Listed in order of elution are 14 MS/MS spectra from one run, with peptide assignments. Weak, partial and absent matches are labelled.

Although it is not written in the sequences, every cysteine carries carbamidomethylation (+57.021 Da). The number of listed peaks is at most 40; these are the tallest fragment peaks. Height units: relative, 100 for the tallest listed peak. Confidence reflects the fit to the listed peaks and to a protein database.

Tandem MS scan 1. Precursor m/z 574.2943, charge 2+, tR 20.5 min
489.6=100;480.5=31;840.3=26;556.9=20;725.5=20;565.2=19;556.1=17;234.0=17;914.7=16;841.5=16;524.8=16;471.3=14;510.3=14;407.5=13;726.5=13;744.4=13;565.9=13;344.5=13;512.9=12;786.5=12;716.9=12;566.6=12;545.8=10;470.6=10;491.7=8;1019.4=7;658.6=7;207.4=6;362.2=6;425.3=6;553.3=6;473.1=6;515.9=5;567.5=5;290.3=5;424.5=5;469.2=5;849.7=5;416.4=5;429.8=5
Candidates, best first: {"VAHDYAEKSK": "95%"}
Formula: C50H78N14O17 | Monoisotopic mass: 1146.5669 Da | Mass error: +6.2 ppm | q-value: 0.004
Ion assignments: b3-H2O (290.3) | y3 (362.2) | y8-H2O++ (480.5) | y8++ (489.6) | y9-H2O++ (515.9) | y9++ (524.8) | parent-H2O++ (565.2) | y6 (725.5) | b7 (786.5) | y7 (840.3) | y7 13C (841.5) | b8 (914.7)

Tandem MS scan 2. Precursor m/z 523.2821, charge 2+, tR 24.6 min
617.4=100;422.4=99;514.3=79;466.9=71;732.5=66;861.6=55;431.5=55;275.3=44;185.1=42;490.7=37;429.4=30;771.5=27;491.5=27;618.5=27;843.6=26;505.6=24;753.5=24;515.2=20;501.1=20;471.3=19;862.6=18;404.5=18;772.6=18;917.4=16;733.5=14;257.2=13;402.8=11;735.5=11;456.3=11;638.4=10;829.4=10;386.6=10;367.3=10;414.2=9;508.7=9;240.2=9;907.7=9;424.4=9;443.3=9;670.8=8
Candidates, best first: {"LAEDGGVEKK": "90%"}
Formula: C44H76N12O17 | Monoisotopic mass: 1044.5451 Da | Mass error: +4.3 ppm | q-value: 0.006
Ion assignments: b2 (185.1) | y2 (275.3) | y3 (404.5) | b4 (429.4) | y8++ (431.5) | y9++ (466.9) | parent-H2O++ (514.3) | y6 (617.4) | y6 13C (618.5) | y7 (732.5) | y7 13C (733.5) | b8-H2O (753.5) | b8 (771.5) | y8 (861.6) | y8 13C (862.6)

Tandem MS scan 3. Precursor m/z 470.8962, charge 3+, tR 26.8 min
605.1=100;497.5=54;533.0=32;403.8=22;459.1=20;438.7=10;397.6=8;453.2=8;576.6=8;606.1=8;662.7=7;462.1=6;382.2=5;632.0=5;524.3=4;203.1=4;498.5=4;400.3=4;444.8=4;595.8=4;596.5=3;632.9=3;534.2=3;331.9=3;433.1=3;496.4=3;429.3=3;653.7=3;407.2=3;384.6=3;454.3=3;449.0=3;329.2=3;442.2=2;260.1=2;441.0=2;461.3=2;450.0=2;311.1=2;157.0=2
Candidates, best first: {"SDGSAPERDHLAR": "95%"}
Formula: C56H91N21O22 | Monoisotopic mass: 1409.6648 Da | Mass error: +1.4 ppm | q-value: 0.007
Ion assignments: b2 (203.1) | b3 (260.1) | y11-H2O+++ (397.6) | y11+++ (403.8) | y4 (496.4) | y8++ (497.5) | y9++ (533.0) | y10++ (576.6) | y11++ (605.1)

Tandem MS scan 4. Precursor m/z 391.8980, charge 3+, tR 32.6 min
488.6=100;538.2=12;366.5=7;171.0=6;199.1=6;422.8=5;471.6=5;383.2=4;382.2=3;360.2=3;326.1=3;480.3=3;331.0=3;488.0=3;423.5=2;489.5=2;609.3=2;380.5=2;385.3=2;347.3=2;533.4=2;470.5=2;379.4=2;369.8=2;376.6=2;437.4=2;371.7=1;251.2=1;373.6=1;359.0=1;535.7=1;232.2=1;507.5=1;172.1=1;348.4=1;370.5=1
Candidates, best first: {"VVMLAGKDKGR": "95%"}
Formula: C50H92N16O14S | Monoisotopic mass: 1172.6700 Da | Mass error: +1.9 ppm | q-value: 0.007
Ion assignments: b2 (199.1) | y3 (360.2) | y7++ (366.5) | y8++ (422.8) | y9++ (488.6) | y10++ (538.2)

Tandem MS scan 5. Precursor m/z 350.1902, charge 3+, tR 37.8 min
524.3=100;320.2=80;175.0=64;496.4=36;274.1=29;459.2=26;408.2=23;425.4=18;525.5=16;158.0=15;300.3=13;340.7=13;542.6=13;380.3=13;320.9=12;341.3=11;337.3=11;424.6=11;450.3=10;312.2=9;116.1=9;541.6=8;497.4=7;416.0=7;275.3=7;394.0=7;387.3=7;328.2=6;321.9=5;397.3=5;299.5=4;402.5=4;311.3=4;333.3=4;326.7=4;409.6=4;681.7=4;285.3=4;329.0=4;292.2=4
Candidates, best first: no reliable match

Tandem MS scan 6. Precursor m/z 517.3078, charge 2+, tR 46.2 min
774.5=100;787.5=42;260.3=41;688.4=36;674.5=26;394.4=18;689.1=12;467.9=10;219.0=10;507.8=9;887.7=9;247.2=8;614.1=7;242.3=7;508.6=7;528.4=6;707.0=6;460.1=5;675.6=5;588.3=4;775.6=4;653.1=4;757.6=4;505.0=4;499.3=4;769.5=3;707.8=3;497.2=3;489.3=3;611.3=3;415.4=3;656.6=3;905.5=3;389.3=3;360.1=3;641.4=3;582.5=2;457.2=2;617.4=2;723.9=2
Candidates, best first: {"VFLGKNDLK": "99%"}
Formula: C48H80N12O13 | Monoisotopic mass: 1032.5968 Da | Mass error: +4.1 ppm | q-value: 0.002
Ion assignments: y2-H2O (242.3) | b2 (247.2) | y2 (260.3) | a4 (389.3) | y7++ (394.4) | y8++ (467.9) | y4 (489.3) | b5-NH3 (528.4) | y5 (617.4) | b6-H2O (641.4) | y6 (674.5) | y6 13C (675.6) | b7-NH3 (757.6) | y7-H2O (769.5) | b7 (774.5) | b7 13C (775.6) | y7 (787.5) | b8 (887.7)

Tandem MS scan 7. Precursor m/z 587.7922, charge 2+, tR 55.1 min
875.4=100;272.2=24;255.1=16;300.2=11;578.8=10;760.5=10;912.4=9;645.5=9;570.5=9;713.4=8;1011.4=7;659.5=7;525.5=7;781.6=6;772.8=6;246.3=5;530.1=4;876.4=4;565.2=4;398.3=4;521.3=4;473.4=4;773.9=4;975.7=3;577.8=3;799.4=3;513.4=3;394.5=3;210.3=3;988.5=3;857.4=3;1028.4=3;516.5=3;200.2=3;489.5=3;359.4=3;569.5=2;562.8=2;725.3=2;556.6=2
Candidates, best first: unknown

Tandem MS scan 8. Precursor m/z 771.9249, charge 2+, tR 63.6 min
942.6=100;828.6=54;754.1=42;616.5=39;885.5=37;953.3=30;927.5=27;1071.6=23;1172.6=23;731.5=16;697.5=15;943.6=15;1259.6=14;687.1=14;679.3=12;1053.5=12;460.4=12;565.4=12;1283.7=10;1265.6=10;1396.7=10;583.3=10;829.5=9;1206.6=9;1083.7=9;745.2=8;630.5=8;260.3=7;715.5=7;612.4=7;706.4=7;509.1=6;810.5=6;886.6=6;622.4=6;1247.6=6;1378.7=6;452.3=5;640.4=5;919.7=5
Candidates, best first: no confident match

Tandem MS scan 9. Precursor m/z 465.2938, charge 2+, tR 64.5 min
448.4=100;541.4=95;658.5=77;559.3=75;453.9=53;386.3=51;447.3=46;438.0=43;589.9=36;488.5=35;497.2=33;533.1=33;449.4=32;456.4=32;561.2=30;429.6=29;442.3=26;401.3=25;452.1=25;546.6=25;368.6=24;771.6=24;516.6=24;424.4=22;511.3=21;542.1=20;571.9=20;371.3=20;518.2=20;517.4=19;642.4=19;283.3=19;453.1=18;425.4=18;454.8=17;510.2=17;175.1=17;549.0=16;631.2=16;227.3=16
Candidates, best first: {"SAIVASLIR": "99%"}
Formula: C41H76N12O12 | Monoisotopic mass: 928.5706 Da | Mass error: +2.7 ppm | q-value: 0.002
Ion assignments: y1 (175.1) | b4 (371.3) | y7++ (386.3) | y3 (401.3) | b5 (442.3) | parent-H2O++ (456.4) | y4 (488.5) | b6-H2O (511.3) | y5 (559.3) | b7 (642.4) | y6 (658.5) | y7 (771.6)

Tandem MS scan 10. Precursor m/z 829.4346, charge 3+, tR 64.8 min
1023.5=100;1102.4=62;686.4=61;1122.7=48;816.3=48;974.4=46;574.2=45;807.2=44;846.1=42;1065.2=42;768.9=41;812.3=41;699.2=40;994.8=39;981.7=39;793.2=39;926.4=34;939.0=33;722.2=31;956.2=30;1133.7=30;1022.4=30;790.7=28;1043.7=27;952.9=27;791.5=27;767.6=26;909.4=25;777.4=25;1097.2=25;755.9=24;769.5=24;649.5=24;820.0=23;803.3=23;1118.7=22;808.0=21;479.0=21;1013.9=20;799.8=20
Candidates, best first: no peptide assigned

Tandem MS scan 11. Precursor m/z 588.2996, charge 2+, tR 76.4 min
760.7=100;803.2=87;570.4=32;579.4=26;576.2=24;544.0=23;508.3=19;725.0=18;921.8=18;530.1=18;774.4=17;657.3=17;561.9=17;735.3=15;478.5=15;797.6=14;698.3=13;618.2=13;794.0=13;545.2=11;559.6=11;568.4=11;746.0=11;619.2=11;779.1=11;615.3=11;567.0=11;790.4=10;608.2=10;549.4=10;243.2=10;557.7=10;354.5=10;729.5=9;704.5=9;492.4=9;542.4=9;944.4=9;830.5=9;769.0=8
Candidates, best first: none found

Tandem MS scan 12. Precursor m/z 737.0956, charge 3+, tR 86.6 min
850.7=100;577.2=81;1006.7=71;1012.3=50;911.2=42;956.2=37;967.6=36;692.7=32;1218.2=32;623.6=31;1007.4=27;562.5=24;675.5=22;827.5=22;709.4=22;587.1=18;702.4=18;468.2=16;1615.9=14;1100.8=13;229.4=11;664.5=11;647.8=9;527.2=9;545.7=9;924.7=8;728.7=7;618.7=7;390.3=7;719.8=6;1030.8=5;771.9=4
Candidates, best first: unassigned

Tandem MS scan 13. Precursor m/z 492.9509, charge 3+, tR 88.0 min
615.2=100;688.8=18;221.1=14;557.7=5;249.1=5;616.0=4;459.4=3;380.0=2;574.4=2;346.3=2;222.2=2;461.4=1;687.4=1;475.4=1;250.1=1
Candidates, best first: {"TFDELIALLDKAK": "70%", "TFEDLIALLDKAK": "25%"}
The evidence is split between these peptides.
Ion assignments under the best match: a2 (221.1) | b2 (249.1) | y3 (346.3) | y7++ (380.0) | y12+++ (459.4) | y5 (574.4) | y11++ (615.2) | y6 (687.4) | y12++ (688.8)

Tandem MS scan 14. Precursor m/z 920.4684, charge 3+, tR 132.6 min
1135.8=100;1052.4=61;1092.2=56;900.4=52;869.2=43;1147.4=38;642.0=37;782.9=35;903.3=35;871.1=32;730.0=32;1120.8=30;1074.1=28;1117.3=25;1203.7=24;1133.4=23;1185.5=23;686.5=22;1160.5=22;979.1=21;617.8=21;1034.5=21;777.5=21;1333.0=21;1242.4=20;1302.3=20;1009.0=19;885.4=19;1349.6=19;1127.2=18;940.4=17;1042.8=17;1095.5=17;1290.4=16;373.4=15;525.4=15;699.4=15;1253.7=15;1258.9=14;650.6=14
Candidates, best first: not identified

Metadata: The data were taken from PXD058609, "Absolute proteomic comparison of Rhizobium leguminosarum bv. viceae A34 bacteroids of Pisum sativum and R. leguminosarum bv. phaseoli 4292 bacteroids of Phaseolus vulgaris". Bacteroid proteomes of near isogenic Rhizobium leguminosarum strains were compared between pea nodules (bv. viciae A34) and common bean nodules (bv. phaseoli 4292). Absolute protein abundance was measured with a Hi3 spike-in standard, using three biological replicates each run three times. Conditions of this sample: material: root nodule bacteroids. Proteolysis was carried out with trypsin. The instrument was LTQ Orbitrap, and the fragmentation method was CID. The fragment scans are low resolution (about ±0.5 m/z).